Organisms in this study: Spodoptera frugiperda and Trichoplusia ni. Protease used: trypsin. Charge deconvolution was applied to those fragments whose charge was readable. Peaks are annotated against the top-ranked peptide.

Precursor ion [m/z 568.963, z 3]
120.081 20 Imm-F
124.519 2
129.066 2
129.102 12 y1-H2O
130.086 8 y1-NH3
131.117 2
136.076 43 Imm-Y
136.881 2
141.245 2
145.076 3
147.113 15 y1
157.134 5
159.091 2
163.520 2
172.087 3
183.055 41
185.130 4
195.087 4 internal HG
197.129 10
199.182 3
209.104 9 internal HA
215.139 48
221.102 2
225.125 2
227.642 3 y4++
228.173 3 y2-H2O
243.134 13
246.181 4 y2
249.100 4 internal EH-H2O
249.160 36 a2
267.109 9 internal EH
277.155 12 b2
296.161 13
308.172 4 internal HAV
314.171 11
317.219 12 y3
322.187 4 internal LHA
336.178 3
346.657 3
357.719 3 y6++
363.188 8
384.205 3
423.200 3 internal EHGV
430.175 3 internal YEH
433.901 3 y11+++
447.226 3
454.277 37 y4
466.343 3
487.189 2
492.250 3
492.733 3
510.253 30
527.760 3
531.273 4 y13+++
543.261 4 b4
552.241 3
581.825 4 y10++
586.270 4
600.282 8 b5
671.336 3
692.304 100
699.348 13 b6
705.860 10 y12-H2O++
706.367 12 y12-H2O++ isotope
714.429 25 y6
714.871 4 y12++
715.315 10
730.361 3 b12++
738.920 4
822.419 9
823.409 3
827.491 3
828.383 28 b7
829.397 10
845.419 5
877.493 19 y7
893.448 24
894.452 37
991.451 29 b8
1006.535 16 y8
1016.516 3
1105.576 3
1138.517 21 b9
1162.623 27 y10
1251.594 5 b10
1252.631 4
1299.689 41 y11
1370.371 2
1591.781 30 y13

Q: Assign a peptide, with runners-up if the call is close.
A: {"LYEHGVEYFLHAVK": "firm, 99%"}